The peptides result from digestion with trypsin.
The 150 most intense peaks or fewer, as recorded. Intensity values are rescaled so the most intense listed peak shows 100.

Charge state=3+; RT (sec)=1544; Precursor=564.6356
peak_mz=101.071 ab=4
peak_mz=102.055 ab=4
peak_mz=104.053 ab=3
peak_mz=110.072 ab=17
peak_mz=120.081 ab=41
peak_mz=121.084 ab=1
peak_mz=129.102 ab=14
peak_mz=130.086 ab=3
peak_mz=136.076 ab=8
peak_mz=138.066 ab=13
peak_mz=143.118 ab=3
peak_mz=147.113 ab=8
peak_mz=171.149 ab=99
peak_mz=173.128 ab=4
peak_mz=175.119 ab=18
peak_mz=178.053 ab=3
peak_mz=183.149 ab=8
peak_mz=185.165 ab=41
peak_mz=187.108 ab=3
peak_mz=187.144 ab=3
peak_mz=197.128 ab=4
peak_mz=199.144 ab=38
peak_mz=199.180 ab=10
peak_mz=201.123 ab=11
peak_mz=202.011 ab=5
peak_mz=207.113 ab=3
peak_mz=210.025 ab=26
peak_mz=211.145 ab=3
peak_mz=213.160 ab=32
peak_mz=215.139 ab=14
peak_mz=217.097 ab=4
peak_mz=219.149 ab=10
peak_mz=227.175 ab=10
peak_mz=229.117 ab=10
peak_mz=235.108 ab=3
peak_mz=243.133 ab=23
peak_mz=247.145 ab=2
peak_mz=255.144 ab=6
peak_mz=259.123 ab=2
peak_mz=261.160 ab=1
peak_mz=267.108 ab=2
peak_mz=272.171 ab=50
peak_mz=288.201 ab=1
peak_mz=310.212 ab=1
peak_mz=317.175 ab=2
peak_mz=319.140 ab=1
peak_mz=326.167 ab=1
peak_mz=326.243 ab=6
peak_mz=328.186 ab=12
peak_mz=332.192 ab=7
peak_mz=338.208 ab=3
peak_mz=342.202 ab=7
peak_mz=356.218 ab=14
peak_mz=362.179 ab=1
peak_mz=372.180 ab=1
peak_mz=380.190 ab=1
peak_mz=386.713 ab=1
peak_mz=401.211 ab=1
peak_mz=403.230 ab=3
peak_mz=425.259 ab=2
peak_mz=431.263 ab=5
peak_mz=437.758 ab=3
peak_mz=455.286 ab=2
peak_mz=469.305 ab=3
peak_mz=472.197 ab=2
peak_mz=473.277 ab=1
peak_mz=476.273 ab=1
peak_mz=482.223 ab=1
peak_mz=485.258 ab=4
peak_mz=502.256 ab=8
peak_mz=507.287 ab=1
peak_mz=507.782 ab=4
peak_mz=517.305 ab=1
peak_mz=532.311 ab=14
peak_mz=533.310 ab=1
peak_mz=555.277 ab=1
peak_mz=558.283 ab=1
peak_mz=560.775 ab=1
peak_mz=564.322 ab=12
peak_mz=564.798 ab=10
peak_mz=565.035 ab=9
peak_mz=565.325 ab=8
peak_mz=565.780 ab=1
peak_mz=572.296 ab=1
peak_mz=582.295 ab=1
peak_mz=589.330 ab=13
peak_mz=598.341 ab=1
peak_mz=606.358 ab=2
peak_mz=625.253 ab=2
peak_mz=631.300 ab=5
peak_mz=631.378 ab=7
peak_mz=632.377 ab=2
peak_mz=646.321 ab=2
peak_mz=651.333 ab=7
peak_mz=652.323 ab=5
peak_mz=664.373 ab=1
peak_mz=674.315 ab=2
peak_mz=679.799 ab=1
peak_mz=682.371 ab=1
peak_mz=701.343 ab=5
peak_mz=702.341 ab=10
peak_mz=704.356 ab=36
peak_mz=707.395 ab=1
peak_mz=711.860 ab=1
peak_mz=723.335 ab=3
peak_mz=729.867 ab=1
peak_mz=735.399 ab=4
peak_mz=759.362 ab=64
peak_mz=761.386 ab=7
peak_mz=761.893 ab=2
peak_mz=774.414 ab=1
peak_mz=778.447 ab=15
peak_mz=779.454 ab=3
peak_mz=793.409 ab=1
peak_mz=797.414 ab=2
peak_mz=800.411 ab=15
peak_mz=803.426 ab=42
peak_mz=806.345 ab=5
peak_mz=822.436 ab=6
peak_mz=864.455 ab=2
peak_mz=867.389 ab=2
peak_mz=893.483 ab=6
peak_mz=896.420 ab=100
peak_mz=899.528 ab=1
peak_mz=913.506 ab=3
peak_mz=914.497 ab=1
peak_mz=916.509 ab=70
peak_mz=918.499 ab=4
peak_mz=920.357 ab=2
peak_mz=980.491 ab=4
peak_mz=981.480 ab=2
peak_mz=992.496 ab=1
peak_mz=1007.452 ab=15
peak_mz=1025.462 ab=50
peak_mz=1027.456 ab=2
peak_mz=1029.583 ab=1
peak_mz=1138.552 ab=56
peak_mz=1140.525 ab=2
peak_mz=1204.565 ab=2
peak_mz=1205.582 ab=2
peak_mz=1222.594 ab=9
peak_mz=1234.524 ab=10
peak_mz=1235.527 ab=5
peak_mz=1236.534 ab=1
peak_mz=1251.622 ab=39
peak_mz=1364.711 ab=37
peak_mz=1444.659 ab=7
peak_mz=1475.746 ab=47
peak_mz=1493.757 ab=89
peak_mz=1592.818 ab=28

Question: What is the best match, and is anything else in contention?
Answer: {"VVELLLEHGAETEPR": "99%"}

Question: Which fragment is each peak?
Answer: 102.06 (E immonium), 110.07 (H immonium), 171.15 (a2), 175.12 (y1), 199.14 (b2), 199.18 (internal-LL-CO), 201.12 (internal-VE-CO), 215.14 (internal-EL-CO), 227.18 (internal-LL), 229.12 (internal-VE), 243.13 (internal-EL), 255.14 (y2-NH3), 267.11 (internal-EH), 272.17 (y2), 328.19 (b3), 338.21 (internal-ELL-H2O), 342.20 (internal-VEL), 356.22 (internal-ELL), 362.18 (internal-LEH-H2O), 380.19 (internal-LEH), 401.21 (y3), 455.29 (internal-VELL), 502.26 (y4), 560.78 (y10-H2O^2), 631.30 (y5), 702.34 (y6), 759.36 (y7), 896.42 (y8), 1007.45 (y9-H2O), 1025.46 (y9), 1138.55 (y10), 1251.62 (y11), 1364.71 (y12), 1475.75 (y13-H2O), 1493.76 (y13), 1592.82 (y14)